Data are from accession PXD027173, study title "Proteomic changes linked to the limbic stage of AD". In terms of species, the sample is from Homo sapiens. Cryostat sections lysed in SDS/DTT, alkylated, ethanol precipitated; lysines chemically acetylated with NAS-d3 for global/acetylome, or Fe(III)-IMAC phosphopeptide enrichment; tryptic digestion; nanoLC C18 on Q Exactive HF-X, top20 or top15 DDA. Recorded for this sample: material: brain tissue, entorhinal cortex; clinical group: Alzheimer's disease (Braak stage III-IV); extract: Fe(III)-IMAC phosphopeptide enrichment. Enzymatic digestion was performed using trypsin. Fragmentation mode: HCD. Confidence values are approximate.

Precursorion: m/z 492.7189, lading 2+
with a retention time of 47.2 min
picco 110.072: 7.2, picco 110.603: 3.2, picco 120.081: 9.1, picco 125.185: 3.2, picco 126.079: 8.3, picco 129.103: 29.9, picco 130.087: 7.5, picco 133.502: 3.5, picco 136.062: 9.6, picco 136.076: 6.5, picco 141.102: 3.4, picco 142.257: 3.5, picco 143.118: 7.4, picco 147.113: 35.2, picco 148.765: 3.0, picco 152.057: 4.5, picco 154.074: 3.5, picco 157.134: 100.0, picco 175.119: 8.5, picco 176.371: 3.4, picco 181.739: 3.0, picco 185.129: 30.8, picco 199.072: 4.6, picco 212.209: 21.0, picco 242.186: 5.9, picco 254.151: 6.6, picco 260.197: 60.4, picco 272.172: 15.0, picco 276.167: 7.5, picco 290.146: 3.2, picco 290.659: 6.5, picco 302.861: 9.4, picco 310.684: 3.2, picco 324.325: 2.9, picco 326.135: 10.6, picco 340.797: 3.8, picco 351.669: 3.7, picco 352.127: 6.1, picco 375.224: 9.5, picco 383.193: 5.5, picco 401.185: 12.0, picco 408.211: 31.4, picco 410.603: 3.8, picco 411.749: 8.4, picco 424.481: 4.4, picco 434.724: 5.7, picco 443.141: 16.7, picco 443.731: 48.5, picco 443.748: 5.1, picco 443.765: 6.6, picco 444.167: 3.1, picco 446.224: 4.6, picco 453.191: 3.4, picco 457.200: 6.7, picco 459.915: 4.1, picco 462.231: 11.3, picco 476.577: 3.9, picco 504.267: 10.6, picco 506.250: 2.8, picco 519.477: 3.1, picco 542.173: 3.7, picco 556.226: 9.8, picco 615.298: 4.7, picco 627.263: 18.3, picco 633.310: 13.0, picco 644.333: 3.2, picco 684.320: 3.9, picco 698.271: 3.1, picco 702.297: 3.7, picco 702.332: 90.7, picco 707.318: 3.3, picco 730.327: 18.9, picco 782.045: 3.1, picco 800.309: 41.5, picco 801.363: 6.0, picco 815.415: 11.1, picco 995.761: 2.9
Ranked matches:
  ALS[Phospho]EEDLK	99%
Modified residues: phosphorylation on S3
Elemental formula: C38H66N9O19P
Calculated mass: 983.4213 Da
Share of listed intensity explained: 63%
Bonds covered: 7 of 7
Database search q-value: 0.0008
Precursor neutral mass: 983.423 Da
Residues whose order the peaks leave open: none
Explained peaks: y1-H2O 129.10, y1-NH3 130.09, y1 147.11, a2 157.13, b2 185.13, y2-H2O 242.19, b3-H3PO4 254.15, y2 260.20, y6-H3PO4²⁺ 351.67, b3 352.13, y3 375.22, b4-H3PO4 383.19, y7-H3PO4²⁺ 408.21, precursor-H3PO4²⁺ 443.73, y7²⁺ 457.20, y4 504.27, y5-H2O 615.30, b6-H3PO4 627.26, y5 633.31, y6-H3PO4 702.33, y6 800.31, y7-H3PO4 815.42